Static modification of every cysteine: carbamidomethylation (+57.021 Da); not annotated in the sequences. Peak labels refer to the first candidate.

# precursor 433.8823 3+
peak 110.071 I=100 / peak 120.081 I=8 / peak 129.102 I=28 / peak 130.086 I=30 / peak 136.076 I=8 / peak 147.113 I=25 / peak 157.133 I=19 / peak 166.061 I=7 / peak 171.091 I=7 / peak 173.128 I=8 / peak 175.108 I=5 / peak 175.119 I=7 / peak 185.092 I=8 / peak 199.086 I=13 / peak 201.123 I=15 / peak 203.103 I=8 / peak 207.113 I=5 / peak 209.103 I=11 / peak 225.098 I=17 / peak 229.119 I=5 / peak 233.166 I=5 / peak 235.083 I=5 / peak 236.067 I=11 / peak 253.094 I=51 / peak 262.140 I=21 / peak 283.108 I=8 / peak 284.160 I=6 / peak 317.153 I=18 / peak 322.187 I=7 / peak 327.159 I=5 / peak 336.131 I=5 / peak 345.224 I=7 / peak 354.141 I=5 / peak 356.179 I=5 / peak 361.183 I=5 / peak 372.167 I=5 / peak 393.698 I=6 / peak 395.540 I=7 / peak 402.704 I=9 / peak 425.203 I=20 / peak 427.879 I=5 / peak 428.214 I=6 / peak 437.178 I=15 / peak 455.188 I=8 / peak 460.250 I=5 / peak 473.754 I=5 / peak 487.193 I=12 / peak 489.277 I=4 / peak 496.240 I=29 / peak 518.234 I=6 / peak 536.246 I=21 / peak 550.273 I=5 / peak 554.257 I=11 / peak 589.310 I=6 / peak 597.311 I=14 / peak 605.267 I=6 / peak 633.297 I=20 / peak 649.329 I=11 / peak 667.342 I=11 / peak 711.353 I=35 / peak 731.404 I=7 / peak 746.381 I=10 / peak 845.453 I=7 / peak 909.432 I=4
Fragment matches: 110.071 is imm(H); 129.102 is y1-H2O; 130.086 is y1-NH3; 136.076 is imm(Y); 147.113 is y1; 173.128 is internal TV-CO; 175.108 is internal TT-CO; 185.092 is internal TT-H2O; 201.123 is internal TV; 203.103 is internal TT; 209.103 is internal HA; 225.098 is a2; 235.083 is b2-H2O; 253.094 is b2; 262.140 is y2; 317.153 is y5++; 322.187 is internal LHA; 336.131 is b3-H2O; 354.141 is b3; 372.167 is internal HAY; 393.698 is b7-H2O++; 395.540 is y10+++; 402.704 is b7++; 425.203 is y3; 427.879 is precursor-H2O+++; 428.214 is precursor-H2O+++ 13C; 437.178 is b4-H2O; 455.188 is b4; 473.754 is y8++; 487.193 is internal HAYD; 496.240 is y4; 536.246 is b5-H2O; 554.257 is b5; 633.297 is y5; 649.329 is b6-H2O; 667.342 is b6; 746.381 is y6; 845.453 is y7
Potential peptides: {"DHTTVLHAYDK": "low, 60%", "DHTTVIHAYDK": "very low, 35%"}
Neutral mass: 1298.625 Da

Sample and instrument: The proteins had been digested by trypsin. Acquired on Orbitrap Exploris 480 with HCD.